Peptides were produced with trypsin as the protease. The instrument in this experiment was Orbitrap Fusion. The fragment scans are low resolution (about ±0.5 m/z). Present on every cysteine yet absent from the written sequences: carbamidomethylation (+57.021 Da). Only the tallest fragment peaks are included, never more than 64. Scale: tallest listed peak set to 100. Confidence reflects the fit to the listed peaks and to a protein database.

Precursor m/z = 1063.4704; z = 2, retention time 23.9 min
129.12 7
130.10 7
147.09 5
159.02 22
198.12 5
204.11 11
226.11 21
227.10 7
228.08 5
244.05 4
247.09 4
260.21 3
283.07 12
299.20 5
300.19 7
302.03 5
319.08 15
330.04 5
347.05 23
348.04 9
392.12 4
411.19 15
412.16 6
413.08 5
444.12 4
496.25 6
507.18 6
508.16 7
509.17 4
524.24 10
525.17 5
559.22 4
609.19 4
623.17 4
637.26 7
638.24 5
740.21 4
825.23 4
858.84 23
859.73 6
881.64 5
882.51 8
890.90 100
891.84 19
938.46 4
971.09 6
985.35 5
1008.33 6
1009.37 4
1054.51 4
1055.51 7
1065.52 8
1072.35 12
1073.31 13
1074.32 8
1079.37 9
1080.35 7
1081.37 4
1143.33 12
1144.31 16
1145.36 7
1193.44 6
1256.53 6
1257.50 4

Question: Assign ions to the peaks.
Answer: 129.12 is y1-18; 147.09 is y1; 260.21 is y2; 319.08 is a2; 347.05 is b2; 444.12 is b3; 508.16 is y4; 623.17 is y5; 740.21 is b6-17; 825.23 is y7; 890.90 is y16^2; 985.35 is y8; 1072.35 is y9; 1143.33 is y10; 1256.53 is y11; 1257.50 is y11 M+1

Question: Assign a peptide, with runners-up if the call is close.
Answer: WCPQGQLLASCSDDM(+15.99)TLK
Confidence: 0.99

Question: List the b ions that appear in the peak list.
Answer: b2 and b3.

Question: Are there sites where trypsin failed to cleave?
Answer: None.